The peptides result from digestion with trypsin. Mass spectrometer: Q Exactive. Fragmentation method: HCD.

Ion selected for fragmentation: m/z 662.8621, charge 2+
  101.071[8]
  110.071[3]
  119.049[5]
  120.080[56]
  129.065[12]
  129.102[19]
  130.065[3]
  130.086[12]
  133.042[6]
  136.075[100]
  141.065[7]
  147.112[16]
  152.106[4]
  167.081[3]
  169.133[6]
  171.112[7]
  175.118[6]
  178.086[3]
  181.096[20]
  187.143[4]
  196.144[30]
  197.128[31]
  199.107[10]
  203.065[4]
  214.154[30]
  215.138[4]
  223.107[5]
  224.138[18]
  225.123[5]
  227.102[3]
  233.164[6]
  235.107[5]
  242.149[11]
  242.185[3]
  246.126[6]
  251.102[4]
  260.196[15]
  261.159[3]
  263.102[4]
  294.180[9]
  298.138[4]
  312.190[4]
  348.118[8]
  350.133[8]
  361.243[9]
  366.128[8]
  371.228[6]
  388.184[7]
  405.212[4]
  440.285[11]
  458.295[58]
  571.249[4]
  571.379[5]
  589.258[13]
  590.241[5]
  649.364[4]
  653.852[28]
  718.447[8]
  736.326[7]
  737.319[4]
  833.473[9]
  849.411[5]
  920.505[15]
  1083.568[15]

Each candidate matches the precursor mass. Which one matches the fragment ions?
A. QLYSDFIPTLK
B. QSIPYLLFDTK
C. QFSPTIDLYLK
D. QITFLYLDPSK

A
b and y ions matched in the spectrum: 11 for A, 1 for B, 2 for C and 3 for D.

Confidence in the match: almost certain
Peaks accounted for:
101.071,a(1)
120.080,imm. F
129.102,y(1)-18
130.086,y(1)-17
136.075,imm. Y
147.112,y(1)
171.112,internal-PT-28
181.096,internal-PT-18
187.143,internal-TL-28
197.128,internal-TL-18
199.107,internal-PT
203.065,internal-SD
214.154,a(2)
215.138,internal-TL
223.107,internal-YS-28
224.138,b(2)-18
225.123,b(2)-17
233.164,internal-FI-28
235.107,internal-DF-28
242.149,b(2)
242.185,y(2)-18
251.102,internal-YS
260.196,y(2)
261.159,internal-FI
263.102,internal-DF
294.180,internal-IPT-18
312.190,internal-IPT
348.118,internal-YSD-18
350.133,internal-SDF
361.243,y(3)
366.128,internal-YSD
388.184,b(3)-17
405.212,b(3)
440.285,y(4)-18
458.295,y(4)
571.379,y(5)
589.258,b(5)-18
590.241,b(5)-17
653.852,precursor-18(2+)
718.447,y(6)
736.326,b(6)-18
833.473,y(7)
849.411,b(7)-18
920.505,y(8)
1083.568,y(9)